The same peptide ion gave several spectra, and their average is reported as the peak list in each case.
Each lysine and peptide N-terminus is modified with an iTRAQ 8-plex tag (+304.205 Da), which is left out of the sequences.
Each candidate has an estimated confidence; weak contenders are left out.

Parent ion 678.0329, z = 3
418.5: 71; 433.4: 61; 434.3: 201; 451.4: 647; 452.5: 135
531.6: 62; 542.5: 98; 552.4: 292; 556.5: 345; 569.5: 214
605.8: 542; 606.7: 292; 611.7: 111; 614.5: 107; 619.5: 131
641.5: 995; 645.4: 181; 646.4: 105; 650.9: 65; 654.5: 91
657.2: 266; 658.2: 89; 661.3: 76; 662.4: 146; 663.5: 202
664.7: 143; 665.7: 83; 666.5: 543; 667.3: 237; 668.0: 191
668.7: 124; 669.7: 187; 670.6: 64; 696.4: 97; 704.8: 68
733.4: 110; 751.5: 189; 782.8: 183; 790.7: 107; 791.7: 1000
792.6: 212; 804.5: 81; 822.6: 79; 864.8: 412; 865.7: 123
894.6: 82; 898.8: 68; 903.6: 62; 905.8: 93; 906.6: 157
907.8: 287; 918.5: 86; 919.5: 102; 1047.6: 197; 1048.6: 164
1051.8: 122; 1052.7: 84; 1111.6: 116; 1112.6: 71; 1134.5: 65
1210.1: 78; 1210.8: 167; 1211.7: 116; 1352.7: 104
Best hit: EAGSTM(ox)DVVAAQTK (0.99)
Modifications: oxidation on M6
Elemental formula: C71[13C]14H146N22[15N]2O30S
Theoretical neutral mass: 2031.0768 Da
Share of listed intensity explained: 48%
Residues whose order the peaks leave open: A2-V8
Interpreted peaks:
451.4: y1 +K
552.4: y2 +T
751.5: y4 +AQ
822.6: y5 +A
434.3: b1 +E
1111.6: b8
556.5: b8(2+)
1210.8: b9 +V
605.8: b9(2+)
641.5: b10(2+) +A
1352.7: b11 +A
791.7: b13(2+) +QT
433.4: y1-18
663.5: y3-17
804.5: y5-18
903.6: y6-18
668.0: b11-18(2+)
733.4: y4-18 or b5-17
452.5: y1 M+1
1112.6: b8 M+1
1211.7: b9 M+1

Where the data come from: Sample: Arabidopsis thaliana. Ion dissociation was performed by CID. Fragment masses are of low resolution, good to about 0.5 m/z.